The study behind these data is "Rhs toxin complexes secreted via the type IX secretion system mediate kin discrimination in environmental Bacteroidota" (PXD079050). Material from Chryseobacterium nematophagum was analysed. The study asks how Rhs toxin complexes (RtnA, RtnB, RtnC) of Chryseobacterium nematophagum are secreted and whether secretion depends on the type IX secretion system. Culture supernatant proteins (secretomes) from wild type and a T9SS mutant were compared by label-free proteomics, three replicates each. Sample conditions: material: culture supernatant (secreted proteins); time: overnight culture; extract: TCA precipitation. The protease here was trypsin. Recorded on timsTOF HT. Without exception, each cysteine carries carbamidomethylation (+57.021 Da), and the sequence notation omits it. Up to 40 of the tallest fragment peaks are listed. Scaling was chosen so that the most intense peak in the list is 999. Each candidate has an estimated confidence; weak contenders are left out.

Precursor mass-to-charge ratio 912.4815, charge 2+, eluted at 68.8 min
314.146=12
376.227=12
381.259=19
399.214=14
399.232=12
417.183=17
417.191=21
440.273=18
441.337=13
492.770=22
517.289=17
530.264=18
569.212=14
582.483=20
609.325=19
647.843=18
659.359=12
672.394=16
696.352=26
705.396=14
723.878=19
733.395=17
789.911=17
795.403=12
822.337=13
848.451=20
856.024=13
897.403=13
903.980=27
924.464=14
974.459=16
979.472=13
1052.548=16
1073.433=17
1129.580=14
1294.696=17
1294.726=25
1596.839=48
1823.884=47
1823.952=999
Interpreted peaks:
- parent, 1823.952
- parent-NH3 2+, 903.980
- y6, 696.352
- y5, 609.325
- b5, 530.264
- y11 2+, 647.843
- b4, 417.183
- y14-NH3 2+, 789.911
- y11, 1294.696
- y9, 1052.548
- y8, 924.464
Sequence: EVMGILEKEVSSFLDK
Confidence in the match: 90%
Share of listed intensity explained: 69%
Bond coverage: 6 of 15
Observed mass: 1822.948 Da